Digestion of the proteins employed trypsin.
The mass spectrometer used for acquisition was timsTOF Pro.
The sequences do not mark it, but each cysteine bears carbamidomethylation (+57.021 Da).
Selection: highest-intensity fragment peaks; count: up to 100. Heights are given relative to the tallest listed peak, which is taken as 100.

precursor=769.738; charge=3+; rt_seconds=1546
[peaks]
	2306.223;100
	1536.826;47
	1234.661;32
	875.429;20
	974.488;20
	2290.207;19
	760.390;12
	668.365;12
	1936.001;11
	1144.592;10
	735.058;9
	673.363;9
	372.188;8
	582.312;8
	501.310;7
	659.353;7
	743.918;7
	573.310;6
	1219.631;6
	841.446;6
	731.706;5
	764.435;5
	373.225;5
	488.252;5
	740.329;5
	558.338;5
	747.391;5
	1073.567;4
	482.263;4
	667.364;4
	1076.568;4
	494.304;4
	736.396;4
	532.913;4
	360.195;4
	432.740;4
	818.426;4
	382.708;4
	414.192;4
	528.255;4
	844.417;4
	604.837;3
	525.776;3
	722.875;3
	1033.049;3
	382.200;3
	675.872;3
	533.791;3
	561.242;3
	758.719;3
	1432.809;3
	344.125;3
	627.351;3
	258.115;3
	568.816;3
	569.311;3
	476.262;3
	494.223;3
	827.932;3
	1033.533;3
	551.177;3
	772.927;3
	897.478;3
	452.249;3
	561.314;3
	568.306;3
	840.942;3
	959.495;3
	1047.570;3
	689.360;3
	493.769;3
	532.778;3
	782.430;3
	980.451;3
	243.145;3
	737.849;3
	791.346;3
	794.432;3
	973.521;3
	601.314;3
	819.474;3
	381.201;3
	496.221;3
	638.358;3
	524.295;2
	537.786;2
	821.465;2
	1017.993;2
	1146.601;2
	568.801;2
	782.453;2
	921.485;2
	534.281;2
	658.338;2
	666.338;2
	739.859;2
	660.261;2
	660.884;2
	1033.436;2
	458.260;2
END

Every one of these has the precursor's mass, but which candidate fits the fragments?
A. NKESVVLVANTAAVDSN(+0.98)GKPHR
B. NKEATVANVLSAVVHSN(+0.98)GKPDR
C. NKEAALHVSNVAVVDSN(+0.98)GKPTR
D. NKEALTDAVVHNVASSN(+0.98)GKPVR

Answer: C

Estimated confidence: 0.99
Ions assigned: {"b12": 1234.661, "y8": 875.429, "y9": 974.488, "y7": 760.390, "y19": 1936.001, "y11": 1144.592, "y6": 673.363, "b3": 372.188, "b11²⁺": 582.312, "y4": 501.310, "b11-H2O²⁺": 573.310, "y16²⁺ 13C": 841.446, "y3": 373.225, "y5": 558.338, "b7-NH3": 747.391, "y10": 1073.567, "b13²⁺": 667.364, "b7²⁺": 382.708, "y14²⁺": 722.875, "y20²⁺": 1033.049, "b14": 1432.809, "b6": 627.351, "y17²⁺": 897.478, "y16²⁺": 840.942, "b19-NH3²⁺": 959.495, "b10²⁺": 532.778, "b2": 243.145, "b11-NH3": 1146.601}